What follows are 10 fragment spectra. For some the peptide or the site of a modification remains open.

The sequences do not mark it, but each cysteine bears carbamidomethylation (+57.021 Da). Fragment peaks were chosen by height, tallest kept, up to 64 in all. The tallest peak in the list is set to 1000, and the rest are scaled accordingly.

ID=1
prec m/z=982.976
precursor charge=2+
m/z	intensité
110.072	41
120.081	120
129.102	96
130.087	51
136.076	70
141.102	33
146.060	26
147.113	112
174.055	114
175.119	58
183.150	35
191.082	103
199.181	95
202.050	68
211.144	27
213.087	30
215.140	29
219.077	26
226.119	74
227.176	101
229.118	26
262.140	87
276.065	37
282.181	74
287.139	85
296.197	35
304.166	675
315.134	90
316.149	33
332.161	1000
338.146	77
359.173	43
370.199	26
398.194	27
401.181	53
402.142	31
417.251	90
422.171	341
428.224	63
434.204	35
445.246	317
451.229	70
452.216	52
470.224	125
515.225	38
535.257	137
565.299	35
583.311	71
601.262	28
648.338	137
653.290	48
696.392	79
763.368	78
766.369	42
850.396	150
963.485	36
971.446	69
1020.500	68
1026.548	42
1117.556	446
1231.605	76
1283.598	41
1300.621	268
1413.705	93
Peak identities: none
Peptide call: unassigned

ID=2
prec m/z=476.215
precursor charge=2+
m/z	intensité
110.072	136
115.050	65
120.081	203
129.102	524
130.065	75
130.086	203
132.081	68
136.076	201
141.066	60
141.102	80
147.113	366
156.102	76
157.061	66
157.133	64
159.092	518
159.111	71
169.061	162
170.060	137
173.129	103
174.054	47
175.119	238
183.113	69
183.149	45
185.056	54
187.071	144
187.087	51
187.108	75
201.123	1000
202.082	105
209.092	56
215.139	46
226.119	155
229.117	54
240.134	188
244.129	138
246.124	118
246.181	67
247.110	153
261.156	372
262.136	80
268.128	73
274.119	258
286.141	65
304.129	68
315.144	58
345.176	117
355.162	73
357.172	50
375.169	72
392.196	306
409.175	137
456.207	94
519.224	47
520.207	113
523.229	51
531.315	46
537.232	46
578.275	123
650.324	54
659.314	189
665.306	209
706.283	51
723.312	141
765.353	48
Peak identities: y(1) +K = 147.113, y(2) +D = 262.136, y(3) +M[Oxidation] = 409.175, y(4) +Q = 537.232, y(5) +W = 723.312, b(2) +DI = 229.117, y(1)-H2O = 129.102, y(1)-NH3 = 130.086, y(2)-H2O = 244.129, y(3)-CH4SO = 345.176, y(4)-H2O = 519.224, y(4)-NH3 = 520.207, y(5)-CH4SO = 659.314, y(5)-NH3 = 706.283, a(2) = 201.123, imm(W) = 159.092
Peptide call: DIWQM[Oxidation]DK (0.90)

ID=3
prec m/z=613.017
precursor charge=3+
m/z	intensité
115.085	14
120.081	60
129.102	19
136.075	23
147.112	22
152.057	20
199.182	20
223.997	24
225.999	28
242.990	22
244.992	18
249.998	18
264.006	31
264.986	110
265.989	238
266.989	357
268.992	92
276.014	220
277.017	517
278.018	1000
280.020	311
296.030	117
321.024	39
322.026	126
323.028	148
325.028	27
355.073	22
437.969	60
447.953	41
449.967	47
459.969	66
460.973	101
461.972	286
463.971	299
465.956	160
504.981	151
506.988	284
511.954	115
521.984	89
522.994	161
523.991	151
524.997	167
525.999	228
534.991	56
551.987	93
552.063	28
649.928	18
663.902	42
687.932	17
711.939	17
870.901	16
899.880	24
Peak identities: none
Peptide call: no confident match

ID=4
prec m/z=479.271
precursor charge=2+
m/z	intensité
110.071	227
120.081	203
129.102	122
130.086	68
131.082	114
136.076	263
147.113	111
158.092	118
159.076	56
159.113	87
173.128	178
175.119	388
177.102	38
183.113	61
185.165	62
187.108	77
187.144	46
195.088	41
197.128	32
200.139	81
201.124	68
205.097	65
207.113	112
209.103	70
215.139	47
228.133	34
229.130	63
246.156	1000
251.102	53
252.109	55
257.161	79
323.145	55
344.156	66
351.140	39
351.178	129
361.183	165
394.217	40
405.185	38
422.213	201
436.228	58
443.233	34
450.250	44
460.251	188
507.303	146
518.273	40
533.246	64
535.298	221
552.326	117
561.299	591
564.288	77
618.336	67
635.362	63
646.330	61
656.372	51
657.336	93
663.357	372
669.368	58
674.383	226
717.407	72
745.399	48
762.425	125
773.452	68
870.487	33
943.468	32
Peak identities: none
Peptide call: no peptide assigned

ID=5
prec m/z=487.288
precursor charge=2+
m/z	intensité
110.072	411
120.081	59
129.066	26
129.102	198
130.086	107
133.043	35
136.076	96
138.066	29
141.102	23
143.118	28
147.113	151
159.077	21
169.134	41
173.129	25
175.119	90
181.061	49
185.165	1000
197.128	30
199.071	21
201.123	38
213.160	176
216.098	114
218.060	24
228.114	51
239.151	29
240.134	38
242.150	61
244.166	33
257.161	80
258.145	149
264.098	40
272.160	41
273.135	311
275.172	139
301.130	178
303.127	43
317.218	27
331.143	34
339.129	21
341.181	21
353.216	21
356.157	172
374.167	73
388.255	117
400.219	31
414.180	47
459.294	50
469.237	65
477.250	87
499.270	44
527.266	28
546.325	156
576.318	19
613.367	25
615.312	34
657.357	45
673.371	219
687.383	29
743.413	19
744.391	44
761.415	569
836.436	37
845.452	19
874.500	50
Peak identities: y(1) +K = 147.113, y(2) +Q = 275.172, y(3) +L = 388.255, y(4) +A = 459.294, y(5) +S = 546.325, y(7) +SQ = 761.415, y(8) +I = 874.500, b(2) +VI = 213.160, y(1)-H2O = 129.102, y(1)-NH3 = 130.086, y(2)-H2O = 257.161, y(2)-NH3 = 258.145, y(6)-NH3 = 657.357, y(7)-NH3 = 744.391, a(2) = 185.165, int SA = 159.077, int IS-CO = 173.129, int IS = 201.123, int SQ = 216.098, int LQ = 242.150, int SAL = 272.160, int SQSA = 374.167, int QSAL = 400.219
Peptide call: VISQSALQK (0.99)

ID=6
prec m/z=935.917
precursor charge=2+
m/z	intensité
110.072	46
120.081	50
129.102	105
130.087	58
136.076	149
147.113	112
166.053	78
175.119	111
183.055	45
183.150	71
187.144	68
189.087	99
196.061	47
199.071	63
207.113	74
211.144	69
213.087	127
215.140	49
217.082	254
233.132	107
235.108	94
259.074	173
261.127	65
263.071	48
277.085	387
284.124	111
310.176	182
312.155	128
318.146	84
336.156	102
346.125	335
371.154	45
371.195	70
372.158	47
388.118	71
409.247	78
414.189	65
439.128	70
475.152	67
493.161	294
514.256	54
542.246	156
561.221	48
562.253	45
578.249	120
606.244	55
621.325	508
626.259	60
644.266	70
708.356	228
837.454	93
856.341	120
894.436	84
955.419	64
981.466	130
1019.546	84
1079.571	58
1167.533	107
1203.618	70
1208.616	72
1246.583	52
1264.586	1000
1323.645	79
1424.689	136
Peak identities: none
Peptide call: no confident match

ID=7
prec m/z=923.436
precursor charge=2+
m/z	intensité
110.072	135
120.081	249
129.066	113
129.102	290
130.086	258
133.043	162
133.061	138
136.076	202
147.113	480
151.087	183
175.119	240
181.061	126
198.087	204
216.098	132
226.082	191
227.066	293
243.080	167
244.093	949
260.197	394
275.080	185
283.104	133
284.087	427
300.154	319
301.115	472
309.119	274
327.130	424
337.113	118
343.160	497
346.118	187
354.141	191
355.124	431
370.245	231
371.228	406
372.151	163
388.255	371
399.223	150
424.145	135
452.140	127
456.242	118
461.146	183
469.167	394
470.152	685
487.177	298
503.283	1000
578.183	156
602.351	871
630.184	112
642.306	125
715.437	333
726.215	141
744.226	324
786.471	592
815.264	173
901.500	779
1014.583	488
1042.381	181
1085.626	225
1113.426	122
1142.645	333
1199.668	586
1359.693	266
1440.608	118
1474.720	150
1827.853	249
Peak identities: none
Peptide call: no reliable match

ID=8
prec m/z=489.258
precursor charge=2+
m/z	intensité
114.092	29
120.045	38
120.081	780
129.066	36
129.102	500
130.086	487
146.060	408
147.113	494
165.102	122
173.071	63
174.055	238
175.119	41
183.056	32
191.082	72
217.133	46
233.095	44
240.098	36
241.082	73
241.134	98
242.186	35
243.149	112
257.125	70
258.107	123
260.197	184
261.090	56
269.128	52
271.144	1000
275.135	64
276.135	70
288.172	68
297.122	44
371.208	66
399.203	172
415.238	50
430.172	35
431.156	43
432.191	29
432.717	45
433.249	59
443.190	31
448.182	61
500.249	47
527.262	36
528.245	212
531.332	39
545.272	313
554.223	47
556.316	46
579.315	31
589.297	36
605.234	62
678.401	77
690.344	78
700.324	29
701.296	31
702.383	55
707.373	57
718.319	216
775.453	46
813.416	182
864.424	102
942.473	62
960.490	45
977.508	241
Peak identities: y(1) +K = 147.113, y(2) +I = 260.197, y(6) = 702.383, b(2) +KM[Oxidation] = 276.135, b(6) = 718.319, y(1)-H2O = 129.102, y(1)-NH3 = 130.086, y(2)-H2O = 242.186, b(6)-NH3 = 701.296, prec = 977.508
Peptide call: KM[Oxidation]VDNNIK (0.35); else none of these (0.65)

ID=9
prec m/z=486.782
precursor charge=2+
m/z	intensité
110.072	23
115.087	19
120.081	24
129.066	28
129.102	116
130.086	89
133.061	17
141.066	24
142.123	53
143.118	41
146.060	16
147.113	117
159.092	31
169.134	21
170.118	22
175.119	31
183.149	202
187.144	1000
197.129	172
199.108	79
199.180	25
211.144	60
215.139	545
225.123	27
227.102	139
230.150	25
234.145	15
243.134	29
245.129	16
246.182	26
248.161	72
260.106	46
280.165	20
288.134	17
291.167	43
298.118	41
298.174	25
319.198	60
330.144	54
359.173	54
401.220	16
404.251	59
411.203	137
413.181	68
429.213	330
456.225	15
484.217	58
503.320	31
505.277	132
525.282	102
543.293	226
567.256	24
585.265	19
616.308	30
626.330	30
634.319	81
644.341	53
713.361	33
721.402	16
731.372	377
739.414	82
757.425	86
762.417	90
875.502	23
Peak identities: none
Peptide call: not identified

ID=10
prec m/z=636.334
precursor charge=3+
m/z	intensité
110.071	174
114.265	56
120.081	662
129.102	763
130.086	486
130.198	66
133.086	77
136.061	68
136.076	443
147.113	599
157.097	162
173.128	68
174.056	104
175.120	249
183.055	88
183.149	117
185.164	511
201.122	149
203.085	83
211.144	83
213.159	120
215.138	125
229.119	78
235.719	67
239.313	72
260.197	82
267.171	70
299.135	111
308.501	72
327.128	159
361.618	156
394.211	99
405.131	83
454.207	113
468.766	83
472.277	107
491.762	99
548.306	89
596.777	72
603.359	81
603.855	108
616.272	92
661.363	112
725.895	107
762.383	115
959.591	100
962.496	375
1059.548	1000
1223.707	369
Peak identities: none
Peptide call: none found

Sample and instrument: Species in the dataset: Spodoptera frugiperda and Trichoplusia ni. Digested with trypsin. Fragments with a clear isotope pattern were recalculated as singly charged ions.